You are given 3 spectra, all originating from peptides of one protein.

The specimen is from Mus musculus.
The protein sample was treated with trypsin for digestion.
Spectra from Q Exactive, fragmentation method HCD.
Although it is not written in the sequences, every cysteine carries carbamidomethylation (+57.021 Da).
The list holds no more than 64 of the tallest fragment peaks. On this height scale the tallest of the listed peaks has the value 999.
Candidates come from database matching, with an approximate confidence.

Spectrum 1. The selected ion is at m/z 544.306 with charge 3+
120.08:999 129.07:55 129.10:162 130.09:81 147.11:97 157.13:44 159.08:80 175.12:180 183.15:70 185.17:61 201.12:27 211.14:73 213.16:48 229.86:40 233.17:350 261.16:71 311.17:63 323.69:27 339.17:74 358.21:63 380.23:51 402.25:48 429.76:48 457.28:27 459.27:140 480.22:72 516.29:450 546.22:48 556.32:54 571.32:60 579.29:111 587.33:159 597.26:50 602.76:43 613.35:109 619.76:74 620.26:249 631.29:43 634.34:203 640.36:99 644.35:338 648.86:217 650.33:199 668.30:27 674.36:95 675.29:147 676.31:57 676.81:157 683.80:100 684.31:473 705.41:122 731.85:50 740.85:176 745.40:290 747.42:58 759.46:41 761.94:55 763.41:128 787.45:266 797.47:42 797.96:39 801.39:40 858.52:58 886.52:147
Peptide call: FDGRVVLVTGAGGGLGR
Probability: 99%
Marked peaks: 175.12 [y(1) +R], 402.25 [y(4) +GLG], 459.27 [y(5) +G], 516.29 [y(6) +G], 587.33 [y(7) +A], 644.35 [y(8) +G], 745.40 [y(9) +T], 674.36 [b(6)], 787.45 [b(7) +L], 886.52 [b(8) +V], 759.46 [a(7)], 858.52 [a(8)], 120.08 [F immonium]

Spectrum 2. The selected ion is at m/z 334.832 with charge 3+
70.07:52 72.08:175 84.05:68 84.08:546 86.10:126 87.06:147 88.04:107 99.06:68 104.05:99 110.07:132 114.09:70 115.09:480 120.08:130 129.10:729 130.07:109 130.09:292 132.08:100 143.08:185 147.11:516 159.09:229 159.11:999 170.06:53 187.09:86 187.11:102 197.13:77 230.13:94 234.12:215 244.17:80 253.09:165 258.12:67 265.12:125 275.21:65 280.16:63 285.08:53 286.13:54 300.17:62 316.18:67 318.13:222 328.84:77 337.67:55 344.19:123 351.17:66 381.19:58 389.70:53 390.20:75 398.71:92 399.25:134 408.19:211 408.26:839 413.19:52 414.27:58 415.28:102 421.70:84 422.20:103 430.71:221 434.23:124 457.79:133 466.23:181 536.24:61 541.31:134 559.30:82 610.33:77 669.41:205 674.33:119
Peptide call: AAWDHM[Oxidation]KK
Probability: 99%
Marked peaks: 147.11 [y(1) +K], 275.21 [y(2) +K], 559.30 [y(4) +HM[Oxidation]], 280.16 [y(4)^2], 674.33 [y(5) +D], 337.67 [y(5)^2], 430.71 [y(6)^2 +W], 466.23 [y(7)^2 +A], 143.08 [b(2) +AA], 129.10 [y(1)-H2O], 130.09 [y(1)-NH3], 610.33 [y(5)-CH4SO], 398.71 [y(6)-CH4SO^2], 421.70 [y(6)-H2O^2], 422.20 [y(6)-NH3^2], 434.23 [y(7)-CH4SO^2], 115.09 [a(2)], 84.08 [K-NH3 immonium], 88.04 [D immonium], 104.05 [M immonium], 110.07 [H immonium], 159.09 [W immonium]

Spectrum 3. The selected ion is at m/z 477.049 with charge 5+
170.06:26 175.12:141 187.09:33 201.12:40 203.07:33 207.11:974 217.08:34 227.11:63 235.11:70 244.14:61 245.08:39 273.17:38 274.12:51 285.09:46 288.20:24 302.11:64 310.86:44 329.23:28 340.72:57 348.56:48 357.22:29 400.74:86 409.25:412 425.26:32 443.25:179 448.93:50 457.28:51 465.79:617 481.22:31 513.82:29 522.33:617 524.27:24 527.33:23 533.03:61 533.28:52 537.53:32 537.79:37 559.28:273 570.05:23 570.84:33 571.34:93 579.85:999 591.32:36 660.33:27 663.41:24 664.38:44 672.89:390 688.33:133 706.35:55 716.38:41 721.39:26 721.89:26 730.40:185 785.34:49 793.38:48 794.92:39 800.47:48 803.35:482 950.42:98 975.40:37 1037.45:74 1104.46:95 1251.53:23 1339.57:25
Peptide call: SFSRISDEDWDIIHRVHLR
Probability: 99%
Marked peaks: 175.12 [y(1) +R], 288.20 [y(2) +L], 425.26 [y(3) +H], 340.72 [y(5)^2 +RV], 409.25 [y(6)^2 +H], 273.17 [y(6)^3], 465.79 [y(7)^2 +I], 310.86 [y(7)^3], 522.33 [y(8)^2 +I], 348.56 [y(8)^3], 579.85 [y(9)^2 +D], 672.89 [y(10)^2 +W], 448.93 [y(10)^3], 730.40 [y(11)^2 +D], 794.92 [y(12)^2 +E], 235.11 [b(2) +SF], 591.32 [b(5) +SRI], 793.38 [b(7) +SD], 1037.45 [b(9) +ED], 663.41 [y(5)-NH3], 800.47 [y(6)-NH3], 400.74 [y(6)-NH3^2], 457.28 [y(7)-NH3^2], 513.82 [y(8)-NH3^2], 570.84 [y(9)-H2O^2], 571.34 [y(9)-NH3^2], 664.38 [y(10)-NH3^2], 721.39 [y(11)-H2O^2], 721.89 [y(11)-NH3^2], 207.11 [a(2)], 201.12 [internal-IS], 203.07 [internal-SD], 217.08 [internal-DE-CO], 244.14 [internal-SR], 245.08 [internal-DE], 274.12 [internal-DW-CO], 302.11 [internal-DW], 357.22 [internal-SRI]

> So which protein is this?
Peroxisomal multifunctional enzyme type 2 (Hsd17b4, P51660).

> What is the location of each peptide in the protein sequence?
FDGRVVLVTGAGGGLGR (7-23), SFSRISDEDWDIIHRVHLR (107-125), AAWDHMKK (133-140).

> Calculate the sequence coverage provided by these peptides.
44 of the 735 residues, or 6%.